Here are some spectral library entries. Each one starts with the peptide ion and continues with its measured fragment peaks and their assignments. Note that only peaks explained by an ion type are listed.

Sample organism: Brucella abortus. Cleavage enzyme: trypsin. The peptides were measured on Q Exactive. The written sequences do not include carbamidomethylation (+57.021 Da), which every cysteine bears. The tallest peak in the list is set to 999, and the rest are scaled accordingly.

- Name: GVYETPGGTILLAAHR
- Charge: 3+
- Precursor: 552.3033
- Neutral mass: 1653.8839
1105.651: 322 (y11), 1008.595: 356 (y10), 951.570: 143 (y9), 894.545: 101 (y8), 793.509: 258 (y7),
680.422: 554 (y6), 603.852: 159 (y12 2+), 594.846: 90 (y12-H2O 2+), 567.338: 521 (y5), 544.320: 100 (y11-H2O 2+),
539.319: 85 (int PGGTIL), 454.250: 488 (y4), 426.233: 78 (int PGGTI), 394.159: 75 (int YET), 383.215: 173 (y3),
313.151: 147 (int TPGG), 312.178: 113 (y2), 293.113: 294 (int YE), 265.119: 253 (int YE-CO), 175.119: 199 (y1),
136.076: 999 (imm Y), 129.103: 558 (a2)
$$$$
Chance of being right: 0.99

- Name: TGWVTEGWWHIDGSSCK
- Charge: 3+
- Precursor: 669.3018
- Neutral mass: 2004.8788
1089.476: 152 (y9), 903.394: 319 (y8), 831.376: 146 (y14 2+), 781.838: 258 (y13 2+), 766.342: 251 (y7),
653.251: 128 (y6), 545.244: 77 (y9 2+), 538.229: 136 (y5), 345.157: 356 (b3), 159.091: 999 (imm W),
147.113: 70 (y1)
$$$$
Chance of being right: 0.99

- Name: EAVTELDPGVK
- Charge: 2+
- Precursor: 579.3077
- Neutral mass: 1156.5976
957.534: 59 (y9), 858.460: 344 (y8), 757.412: 142 (y7), 628.367: 137 (y6), 515.282: 60 (y5),
459.208: 18 (int TELD), 400.256: 999 (y4), 383.193: 81 (b4-H2O), 382.246: 34 (y4-H2O), 344.184: 11 (int TEL),
303.204: 13 (y3), 300.157: 16 (b3), 282.146: 50 (b3-H2O), 272.161: 15 (a3), 254.150: 128 (int PGV),
246.183: 32 (y2), 231.098: 75 (int TE), 213.088: 37 (int DP), 203.103: 66 (int TE-CO), 155.082: 100 (int PG),
147.113: 38 (y1), 129.103: 13 (y1-H2O)
$$$$
Chance of being right: 0.99

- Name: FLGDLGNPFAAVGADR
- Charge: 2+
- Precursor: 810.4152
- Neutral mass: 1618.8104
1359.667: 257 (y14), 1187.613: 171 (y12), 1074.526: 487 (y11), 1017.513: 153 (y10), 903.471: 999 (y9),
886.447: 23 (y9-NH3), 806.412: 70 (y8), 700.333: 57 (b7-NH3), 659.344: 116 (y7), 588.309: 127 (y6),
517.272: 67 (y5), 452.239: 33 (y9 2+), 433.210: 132 (b4), 418.204: 156 (y4), 415.197: 31 (b4-H2O),
387.203: 81 (int PFAA), 286.141: 124 (int LGD), 261.161: 121 (b2), 233.165: 288 (a2), 175.119: 108 (y1),
120.081: 296 (imm F)
$$$$
Chance of being right: 0.99